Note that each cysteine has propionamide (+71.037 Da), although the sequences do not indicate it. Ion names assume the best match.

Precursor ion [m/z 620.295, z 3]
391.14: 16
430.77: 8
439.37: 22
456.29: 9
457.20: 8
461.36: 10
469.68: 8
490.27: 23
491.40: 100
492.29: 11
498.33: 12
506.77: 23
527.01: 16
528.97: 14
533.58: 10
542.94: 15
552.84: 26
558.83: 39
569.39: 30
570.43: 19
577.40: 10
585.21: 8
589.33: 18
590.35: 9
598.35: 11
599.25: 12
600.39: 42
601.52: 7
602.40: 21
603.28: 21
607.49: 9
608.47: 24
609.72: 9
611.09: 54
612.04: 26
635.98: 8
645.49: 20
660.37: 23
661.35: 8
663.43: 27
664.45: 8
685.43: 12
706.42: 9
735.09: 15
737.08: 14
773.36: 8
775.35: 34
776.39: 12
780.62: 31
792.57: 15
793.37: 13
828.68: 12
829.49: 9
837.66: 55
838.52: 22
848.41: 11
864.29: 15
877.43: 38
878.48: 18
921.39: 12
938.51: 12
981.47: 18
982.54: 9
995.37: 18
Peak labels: 600.39 (b11²⁺), 775.35 (y7), 490.27 (y4), 660.37 (y6), 589.33 (y5), 391.14 (y3), 735.09 (b14²⁺), 792.57 (b15²⁺), 542.94 (b10²⁺), 685.43 (b13²⁺), 938.51 (y8), 498.33 (y9²⁺), 921.39 (b9), 577.40 (y11²⁺), 706.42 (b6), 590.35 (y5+i), 469.68 (y8²⁺), 635.98 (b12²⁺), 661.35 (y6+i)
First choice: YKGEDLSAGYDAVVDEK
Probability correct: 99%
Formula: C81H123N19O31
Theoretical neutral mass: 1857.8632 Da
Intensity explained: 25%
Backbone bonds with an ion: 9 of 16
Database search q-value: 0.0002
Measured neutral mass: 1857.863 Da
Order not fixed by the main ion series: Y1-L6, S7-A8, E16-K17

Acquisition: The digest was prepared with trypsin. Precursors were fragmented using CID; instrument: LTQ Orbitrap Velos. Fragments were measured at unit resolution, so match them within 0.5 m/z.